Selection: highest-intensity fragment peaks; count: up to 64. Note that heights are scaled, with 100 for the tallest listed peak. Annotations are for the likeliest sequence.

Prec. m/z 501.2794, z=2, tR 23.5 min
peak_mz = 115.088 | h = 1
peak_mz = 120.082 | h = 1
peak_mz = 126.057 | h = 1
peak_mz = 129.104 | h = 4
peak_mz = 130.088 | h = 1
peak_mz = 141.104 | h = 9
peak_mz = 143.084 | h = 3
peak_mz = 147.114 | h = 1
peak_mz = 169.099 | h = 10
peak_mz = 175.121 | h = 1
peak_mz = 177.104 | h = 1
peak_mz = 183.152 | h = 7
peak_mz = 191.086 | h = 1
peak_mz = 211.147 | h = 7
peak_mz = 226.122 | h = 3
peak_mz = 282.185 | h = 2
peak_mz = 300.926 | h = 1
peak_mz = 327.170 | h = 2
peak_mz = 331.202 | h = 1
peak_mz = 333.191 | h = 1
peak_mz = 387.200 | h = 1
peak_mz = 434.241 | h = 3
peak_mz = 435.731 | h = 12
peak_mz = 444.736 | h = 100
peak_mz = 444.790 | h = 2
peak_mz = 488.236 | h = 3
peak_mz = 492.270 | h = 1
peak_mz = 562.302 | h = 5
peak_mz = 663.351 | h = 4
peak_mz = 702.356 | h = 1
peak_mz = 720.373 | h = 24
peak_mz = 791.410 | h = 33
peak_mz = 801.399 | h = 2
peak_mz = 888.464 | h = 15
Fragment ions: y1 175.121, y3 333.191, y4 434.241, y5 562.302, y6 663.351, y7 720.373, y8 791.410, y9 888.464, y9 2+ 444.736, b2 211.147, b3 282.185, y7-H2O 702.356, y8-H2O 2+ 387.200, y9-H2O 2+ 435.731, a2 183.152, precursor-H2O 2+ 492.270, internal PA-CO 141.104, internal PA 169.099, internal PAG 226.122, internal PAGT 327.170
Candidate: IPAGTQTGTR
Conf.: 99%
Monoisotopic mass: 1000.5302 Da | Intensity explained: 91% | Observed mass: 1000.544 Da

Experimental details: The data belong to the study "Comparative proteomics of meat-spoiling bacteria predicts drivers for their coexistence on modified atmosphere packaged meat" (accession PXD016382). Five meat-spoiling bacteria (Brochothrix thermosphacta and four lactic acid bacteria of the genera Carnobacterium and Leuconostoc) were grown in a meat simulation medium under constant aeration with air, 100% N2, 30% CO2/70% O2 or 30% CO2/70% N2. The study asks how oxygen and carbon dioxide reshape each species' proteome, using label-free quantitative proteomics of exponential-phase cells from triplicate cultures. The sample: material: bacterial cells; medium: meat simulation medium; time: exponential growth phase. The proteins were cleaved with trypsin. The mass spectrometer used was Q Exactive HF-X, with HCD as the fragmentation method.